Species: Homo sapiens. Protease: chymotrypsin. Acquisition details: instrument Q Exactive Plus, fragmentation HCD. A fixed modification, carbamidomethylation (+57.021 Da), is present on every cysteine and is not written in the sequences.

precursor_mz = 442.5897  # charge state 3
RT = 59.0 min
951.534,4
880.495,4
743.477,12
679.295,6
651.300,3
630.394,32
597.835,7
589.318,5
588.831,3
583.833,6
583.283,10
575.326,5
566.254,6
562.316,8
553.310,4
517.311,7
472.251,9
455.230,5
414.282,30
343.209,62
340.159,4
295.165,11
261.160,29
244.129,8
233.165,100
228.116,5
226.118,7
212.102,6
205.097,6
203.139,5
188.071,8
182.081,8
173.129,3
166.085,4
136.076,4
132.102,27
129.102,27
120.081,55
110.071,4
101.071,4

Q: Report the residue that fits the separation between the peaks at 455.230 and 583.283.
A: The spacing comes out at 128.053. That corresponds to glutamine (Q), residue mass 128.059.

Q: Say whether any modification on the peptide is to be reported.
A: No, none to report.

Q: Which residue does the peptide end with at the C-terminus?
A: Leucine or isoleucine, symbol L/I.

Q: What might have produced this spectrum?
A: KDPNQLIRASAL (secure)

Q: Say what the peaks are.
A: y6 = 630.394; y1 = 132.102; y7 = 743.477; b5 = 583.283; b2 = 244.129; b10^2 = 562.316; y5 = 517.311; b11^2 = 597.835; b2-18 = 226.118; b5-17 = 566.254; y2 = 203.139; b4 = 455.230; b4^2 = 228.116; b11-17^2 = 589.318; Imm-Q = 101.071; int. PNQ = 340.159; b10-18^2 = 553.310; b11-18^2 = 588.831

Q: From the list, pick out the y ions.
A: y1, y2, y5, y6 and y7.

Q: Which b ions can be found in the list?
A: b2, b4, b5, b10 and b11.

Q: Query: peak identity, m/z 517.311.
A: m/z 517.311 is due to y5, that is, the last 5 residues (RASAL), charge 1+.

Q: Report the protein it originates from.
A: AP-3 complex subunit beta-1 (AP3B1, O00203), residues 125 to 136 (not unique: other genes encoding it, 1).